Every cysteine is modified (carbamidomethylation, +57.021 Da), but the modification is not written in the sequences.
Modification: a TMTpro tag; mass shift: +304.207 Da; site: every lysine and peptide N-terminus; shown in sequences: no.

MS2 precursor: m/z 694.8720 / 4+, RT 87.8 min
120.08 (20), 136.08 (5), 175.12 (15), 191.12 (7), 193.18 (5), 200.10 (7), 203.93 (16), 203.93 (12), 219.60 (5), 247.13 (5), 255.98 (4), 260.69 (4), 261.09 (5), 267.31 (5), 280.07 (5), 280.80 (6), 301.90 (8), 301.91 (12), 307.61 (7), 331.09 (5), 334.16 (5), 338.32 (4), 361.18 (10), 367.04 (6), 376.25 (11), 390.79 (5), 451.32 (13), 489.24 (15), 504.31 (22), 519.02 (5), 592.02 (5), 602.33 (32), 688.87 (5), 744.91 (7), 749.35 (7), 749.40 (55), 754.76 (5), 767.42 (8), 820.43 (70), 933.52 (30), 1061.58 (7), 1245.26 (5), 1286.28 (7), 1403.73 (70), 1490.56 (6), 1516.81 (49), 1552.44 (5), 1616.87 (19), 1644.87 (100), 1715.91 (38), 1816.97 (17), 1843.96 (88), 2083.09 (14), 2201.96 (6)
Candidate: AQWEVERAELQAQIAFLQGER
Posterior probability: 99%
Modified residues: only the fixed ones
Molecular formula: C117[13C]7H195N33[15N]2O37
Matched intensity: 72%
Backbone bonds with an ion: 13 of 20
Measured neutral mass: 2775.459 Da
Identified fragments:
immonium F 120.08
y1 175.12
int QA 200.10
y3 361.18
b1 376.25
y4 489.24
b2 504.31
y5 602.33
y6 749.40
y7 820.43
y8 933.52
y9 1061.58
b9 1403.73
b10 1516.81
a11 1616.87
b11 1644.87
b12 1715.91
b13 1843.96

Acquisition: Sample conditions: organism: Homo sapiens; strain: H1299; material: cells. Peptides were produced with trypsin as the protease. Spectra were acquired on Q Exactive HF-X.